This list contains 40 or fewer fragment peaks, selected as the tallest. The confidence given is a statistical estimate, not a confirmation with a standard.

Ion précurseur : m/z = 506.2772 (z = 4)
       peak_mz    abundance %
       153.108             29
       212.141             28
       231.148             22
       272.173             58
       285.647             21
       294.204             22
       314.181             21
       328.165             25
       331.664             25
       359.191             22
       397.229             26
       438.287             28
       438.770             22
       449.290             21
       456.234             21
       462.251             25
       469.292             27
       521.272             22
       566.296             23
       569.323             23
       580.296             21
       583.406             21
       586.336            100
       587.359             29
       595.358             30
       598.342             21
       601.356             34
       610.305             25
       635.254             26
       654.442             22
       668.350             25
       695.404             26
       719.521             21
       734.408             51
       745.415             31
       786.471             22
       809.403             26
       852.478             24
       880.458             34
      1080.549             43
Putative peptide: MPMVQKKVAEFFGKEPR
Estimated confidence: highly likely, 90%
Other possibilities: nothing close
Theoretical neutral mass: 2021.0591 Da | Precursor mass error: +10.2 ppm | Intensity explained: 20% | Cleavages seen: 4 of 16 | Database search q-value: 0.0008 | Precursor neutral mass: 2021.080 Da
Matched peaks: 272.173: y2; 586.336: y5; 880.458: y7; 1080.549: y9

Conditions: Proteins were cut into peptides with trypsin.